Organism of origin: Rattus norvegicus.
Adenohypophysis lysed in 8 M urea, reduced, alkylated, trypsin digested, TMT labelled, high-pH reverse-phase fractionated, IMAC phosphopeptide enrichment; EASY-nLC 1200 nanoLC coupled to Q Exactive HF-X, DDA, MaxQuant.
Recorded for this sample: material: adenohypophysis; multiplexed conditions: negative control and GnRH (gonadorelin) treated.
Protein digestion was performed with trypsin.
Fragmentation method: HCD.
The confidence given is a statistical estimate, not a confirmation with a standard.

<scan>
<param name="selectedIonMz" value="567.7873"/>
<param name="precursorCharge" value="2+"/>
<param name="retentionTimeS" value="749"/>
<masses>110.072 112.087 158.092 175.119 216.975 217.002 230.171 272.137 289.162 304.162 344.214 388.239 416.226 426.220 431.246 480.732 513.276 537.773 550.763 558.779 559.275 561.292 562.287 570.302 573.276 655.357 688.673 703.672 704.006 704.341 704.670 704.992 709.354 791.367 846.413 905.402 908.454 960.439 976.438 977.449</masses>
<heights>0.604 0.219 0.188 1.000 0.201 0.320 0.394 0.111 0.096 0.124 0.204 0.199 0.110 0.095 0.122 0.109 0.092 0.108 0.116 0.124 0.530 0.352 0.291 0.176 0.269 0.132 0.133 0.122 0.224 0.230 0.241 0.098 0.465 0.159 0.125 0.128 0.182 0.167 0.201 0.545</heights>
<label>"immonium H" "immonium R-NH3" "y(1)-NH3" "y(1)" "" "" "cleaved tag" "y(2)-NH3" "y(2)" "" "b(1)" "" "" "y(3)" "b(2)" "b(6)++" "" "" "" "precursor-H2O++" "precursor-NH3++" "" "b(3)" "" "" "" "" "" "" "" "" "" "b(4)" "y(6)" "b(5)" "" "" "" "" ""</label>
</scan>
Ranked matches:
1. (+229.16)-NSMFHNR | 0.99
Modifications: a TMT 6/10/11-plex tag on the N-terminus | Calculated monoisotopic mass: 1133.5603 Da | Mass error: -0.2 ppm | Matched intensity: 52% | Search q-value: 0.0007 | Measured neutral mass: 1133.560 Da | Order not shown by the fragments: none